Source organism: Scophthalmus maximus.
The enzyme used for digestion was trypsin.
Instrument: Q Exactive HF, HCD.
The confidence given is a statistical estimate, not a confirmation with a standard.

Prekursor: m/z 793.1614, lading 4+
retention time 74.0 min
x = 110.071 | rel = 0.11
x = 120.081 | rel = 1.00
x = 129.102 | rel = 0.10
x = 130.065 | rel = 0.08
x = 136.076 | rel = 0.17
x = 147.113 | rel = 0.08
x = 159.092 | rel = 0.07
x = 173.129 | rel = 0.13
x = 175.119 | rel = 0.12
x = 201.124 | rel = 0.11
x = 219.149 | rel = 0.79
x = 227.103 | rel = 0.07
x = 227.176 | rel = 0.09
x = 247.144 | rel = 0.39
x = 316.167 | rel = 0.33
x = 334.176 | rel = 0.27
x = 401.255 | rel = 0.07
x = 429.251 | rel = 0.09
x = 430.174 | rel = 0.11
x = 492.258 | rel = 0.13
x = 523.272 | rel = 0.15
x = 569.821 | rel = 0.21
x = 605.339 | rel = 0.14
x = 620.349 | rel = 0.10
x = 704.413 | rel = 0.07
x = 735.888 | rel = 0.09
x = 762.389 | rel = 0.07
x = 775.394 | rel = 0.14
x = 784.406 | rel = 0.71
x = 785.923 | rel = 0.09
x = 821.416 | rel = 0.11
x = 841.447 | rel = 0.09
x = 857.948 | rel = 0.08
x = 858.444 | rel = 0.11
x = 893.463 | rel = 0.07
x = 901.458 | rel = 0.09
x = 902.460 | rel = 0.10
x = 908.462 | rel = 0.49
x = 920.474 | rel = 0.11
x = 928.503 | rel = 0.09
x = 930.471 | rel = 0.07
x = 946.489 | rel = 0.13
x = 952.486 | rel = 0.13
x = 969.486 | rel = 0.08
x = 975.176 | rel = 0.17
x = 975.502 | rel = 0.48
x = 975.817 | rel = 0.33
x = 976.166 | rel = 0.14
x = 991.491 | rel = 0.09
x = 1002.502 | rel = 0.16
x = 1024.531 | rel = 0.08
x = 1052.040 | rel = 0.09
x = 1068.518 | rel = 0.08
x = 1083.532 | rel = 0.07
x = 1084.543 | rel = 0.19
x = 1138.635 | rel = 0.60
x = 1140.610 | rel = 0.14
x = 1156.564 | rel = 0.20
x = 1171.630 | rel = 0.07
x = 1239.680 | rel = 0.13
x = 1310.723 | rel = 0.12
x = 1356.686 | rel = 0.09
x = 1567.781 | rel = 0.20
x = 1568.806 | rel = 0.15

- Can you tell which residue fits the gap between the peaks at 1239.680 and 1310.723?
  A gap of 71.043 fits alanine (A), residue mass 71.037.

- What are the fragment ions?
  - y1 +R, 175.119
- y4 +GPY, 492.258
- y5 +L, 605.339
- y6 +V, 704.413
- y8 +SH, 928.503
- y10 +PL, 1138.635
- y10(2+), 569.821
- y11 +T, 1239.680
- y11(2+), 620.349
- y12 +A, 1310.723
- y13(2+) +C[Carbamidomethyl], 735.888
- y14 +P, 1567.781
- y14(2+), 784.406
- y14(3+), 523.272
- y15(2+) +F, 857.948
- y16(2+) +S, 901.458
- y18(2+) +TT, 1002.502
- y19(2+) +V, 1052.040
- y25(3+), 908.462
- y27(3+) +SL, 975.176
- b2 +VF, 247.144
- b3 +S, 334.176
- b17(2+), 930.471
- b25(3+), 893.463
- y14-H2O(2+), 775.394
- b3-H2O, 316.167
- b4-H2O, 429.251
- b8-H2O, 841.447
- a2, 219.149
- int(SL-CO), 173.129
- int(SL), 201.124
- int(PE), 227.103
- int(PC[Carbamidomethyl]AT), 430.174
- imm(H), 110.071
- imm(F), 120.081
- imm(Y), 136.076
- y15(2+) isotope, 858.444
- y27(3+) isotope, 975.502

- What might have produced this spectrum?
  VFSLPEVSHAVTTSFPC[Carbamidomethyl]ATPLSHVLGPYR
Match probability: 0.99

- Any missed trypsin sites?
  Count: 0.

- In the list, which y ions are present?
  y1, y4, y5, y6, y8, y10, y11, y12, y13, y14, y15, y16, y18, y19, y25 and y27.

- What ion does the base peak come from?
  m/z 120.081 is assigned as imm(F), that is, the immonium ion of phenylalanine.

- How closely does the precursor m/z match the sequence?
  The error is +3.1 ppm, given a calculated m/z of 793.1589.